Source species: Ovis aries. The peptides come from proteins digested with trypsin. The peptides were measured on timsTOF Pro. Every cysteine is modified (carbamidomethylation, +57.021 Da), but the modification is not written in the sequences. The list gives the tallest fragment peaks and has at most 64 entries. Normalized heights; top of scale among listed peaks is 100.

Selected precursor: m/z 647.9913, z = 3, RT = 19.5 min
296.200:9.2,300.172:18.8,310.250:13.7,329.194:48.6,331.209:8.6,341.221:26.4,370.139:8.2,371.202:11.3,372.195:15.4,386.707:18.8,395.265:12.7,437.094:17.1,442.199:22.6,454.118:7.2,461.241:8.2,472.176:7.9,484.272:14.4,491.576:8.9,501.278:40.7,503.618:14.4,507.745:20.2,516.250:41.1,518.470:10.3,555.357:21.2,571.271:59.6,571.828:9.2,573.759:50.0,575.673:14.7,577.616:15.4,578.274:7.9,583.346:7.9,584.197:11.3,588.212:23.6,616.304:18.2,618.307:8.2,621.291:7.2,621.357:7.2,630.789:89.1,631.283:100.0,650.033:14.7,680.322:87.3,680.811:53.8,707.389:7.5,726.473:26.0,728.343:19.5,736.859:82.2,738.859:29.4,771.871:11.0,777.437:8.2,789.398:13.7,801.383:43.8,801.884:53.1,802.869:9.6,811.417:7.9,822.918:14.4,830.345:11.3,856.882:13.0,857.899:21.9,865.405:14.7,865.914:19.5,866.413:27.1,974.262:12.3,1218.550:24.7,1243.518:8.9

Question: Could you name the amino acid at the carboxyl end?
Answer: R, that is, arginine.

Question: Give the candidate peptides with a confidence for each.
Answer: {"VLQELVNDGSDDRPAGTR": "almost certain, 99%"}

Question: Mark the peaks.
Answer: y6++ at 329.194, b3 at 341.221, y7++ at 386.707, y5 at 501.278, y10++ at 516.250, y11++ at 573.759, b5 at 583.346, y12++ at 630.789, y13++ at 680.322, y14-NH3++ at 728.343, y14++ at 736.859, y15++ at 801.383, y15++ M+1 at 801.884, y16-NH3++ at 856.882, y16++ at 865.405, y16++ M+1 at 865.914, y16++ M+2 at 866.413, y12-NH3 at 1243.518

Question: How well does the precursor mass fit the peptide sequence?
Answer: Theoretical m/z 647.9923; mass error -1.6 ppm.

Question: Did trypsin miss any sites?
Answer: The peptide contains none.

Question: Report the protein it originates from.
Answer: Sorbin and SH3 domain-containing protein 2 (JEQ12_013158, A0A835ZII2), residues 893 to 910; it is shared, with other genes numbering 1.